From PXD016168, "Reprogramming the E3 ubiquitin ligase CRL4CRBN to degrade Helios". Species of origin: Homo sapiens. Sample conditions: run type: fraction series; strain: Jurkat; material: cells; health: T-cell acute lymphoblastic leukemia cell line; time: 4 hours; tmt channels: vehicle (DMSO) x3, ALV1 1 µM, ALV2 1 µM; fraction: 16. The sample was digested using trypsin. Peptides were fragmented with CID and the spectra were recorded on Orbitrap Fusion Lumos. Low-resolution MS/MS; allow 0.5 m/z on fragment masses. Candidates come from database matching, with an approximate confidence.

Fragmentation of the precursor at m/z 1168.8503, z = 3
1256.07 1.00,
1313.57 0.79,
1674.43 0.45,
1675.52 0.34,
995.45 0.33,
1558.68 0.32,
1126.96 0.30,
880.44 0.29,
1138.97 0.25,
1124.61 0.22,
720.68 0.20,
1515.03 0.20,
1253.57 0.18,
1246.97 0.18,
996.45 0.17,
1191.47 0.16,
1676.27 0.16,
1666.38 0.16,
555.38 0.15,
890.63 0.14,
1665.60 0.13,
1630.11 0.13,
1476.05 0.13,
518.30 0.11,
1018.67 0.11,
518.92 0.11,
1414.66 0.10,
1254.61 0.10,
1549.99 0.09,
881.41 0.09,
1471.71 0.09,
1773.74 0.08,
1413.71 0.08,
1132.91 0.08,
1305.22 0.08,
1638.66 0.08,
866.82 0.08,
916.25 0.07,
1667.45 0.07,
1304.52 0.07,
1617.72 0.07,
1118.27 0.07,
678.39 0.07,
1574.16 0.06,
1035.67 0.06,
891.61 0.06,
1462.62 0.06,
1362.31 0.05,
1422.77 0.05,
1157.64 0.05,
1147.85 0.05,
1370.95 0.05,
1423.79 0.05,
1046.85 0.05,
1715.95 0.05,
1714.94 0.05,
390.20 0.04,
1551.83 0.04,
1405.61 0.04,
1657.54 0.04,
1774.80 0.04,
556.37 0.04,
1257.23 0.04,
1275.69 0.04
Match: (tmt)-C(cam)SSNSDDEEC(cam)TC(cam)VYEFQEGAPVRPVSPR
Match probability: 0.99
PTMs: a TMT 6/10/11-plex tag on the N-terminus, carbamidomethylation on C1, carbamidomethylation on C10 and carbamidomethylation on C12
Calculated monoisotopic mass: 3503.5231 Da
Precursor mass error: +1.7 ppm
Cleavages seen: 14 of 27
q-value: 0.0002
Protein match: DDB1- and CUL4-associated factor 10 (DCAF10, Q5QP82)
Organism: Homo sapiens
Order not shown by the fragments: S2-N4, T11-C12, Y14-E15, F16-E18, G19-R23, P24-P27
Annotated peaks: 555.38 is y5 | 1035.67 is y10 | 720.68 is y13++ | 916.25 is y16++ | 1046.85 is y18++ | 1126.96 is y19++ | 1191.47 is y20++ | 1256.07 is y21++ | 1313.57 is y22++ | 1370.95 is y23++ | 390.20 is b1 | 678.39 is b4 | 880.44 is b6 | 995.45 is b7 | 1124.61 is b8 | 1253.57 is b9 | 1413.71 is b10 | 1773.74 is b13 | 1476.05 is b23++ | 1665.60 is b27++ | 890.63 is y8-NH3 | 1018.67 is y10-NH3 | 1275.69 is y12-NH3 | 1422.77 is y13-NH3 | 1551.83 is y14-NH3 | 1714.94 is y15-NH3 | 556.37 is y5 iso1 | 881.41 is b6 iso1 | 891.61 is y8-NH3 iso1 | 996.45 is b7 iso1 | 1254.61 is b9 iso1 | 1423.79 is y13-NH3 iso1 | 1715.95 is y15-NH3 iso1 | 1774.80 is b13 iso1